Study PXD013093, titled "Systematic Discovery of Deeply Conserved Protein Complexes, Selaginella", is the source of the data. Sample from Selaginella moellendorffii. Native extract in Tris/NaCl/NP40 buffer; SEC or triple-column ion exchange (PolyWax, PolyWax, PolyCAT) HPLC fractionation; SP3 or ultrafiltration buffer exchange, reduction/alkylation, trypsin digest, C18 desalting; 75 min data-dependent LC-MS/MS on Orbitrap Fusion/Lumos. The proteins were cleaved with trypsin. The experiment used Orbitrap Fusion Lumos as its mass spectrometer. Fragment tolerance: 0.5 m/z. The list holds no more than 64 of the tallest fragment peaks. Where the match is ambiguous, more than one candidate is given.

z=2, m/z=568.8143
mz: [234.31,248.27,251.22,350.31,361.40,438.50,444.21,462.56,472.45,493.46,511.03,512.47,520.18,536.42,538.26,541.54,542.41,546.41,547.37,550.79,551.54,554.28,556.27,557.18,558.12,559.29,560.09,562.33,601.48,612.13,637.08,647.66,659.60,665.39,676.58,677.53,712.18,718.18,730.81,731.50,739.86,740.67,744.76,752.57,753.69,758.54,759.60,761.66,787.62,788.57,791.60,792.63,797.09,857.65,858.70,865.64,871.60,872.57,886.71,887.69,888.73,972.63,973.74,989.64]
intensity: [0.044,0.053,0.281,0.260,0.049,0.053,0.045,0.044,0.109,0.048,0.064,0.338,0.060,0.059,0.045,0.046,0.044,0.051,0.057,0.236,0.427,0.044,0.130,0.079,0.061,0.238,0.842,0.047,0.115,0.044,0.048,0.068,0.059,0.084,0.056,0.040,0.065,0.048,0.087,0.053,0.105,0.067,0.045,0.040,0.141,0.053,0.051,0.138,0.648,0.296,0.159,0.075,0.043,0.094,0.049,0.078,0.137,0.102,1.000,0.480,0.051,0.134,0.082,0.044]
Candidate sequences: {"LHVWESLPR": "99%"}
Chemical formula: C53H81N15O13
Calculated monoisotopic mass: 1135.6138 Da
Precursor mass error: +0.2 ppm
Explained intensity: 53%
Backbone bonds with an ion: 7 of 8
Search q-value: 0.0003
Neutral mass: 1135.614 Da
Fragment assignments: b2 251.22, b3 350.31, y4 472.45, y8²⁺ 512.47, b4 536.42, p-H2O²⁺ 560.09, y5 601.48, b5 665.39, b6 752.57, y6 787.62, y6 isotope 788.57, b7 865.64, y7 886.71, y7 isotope 887.69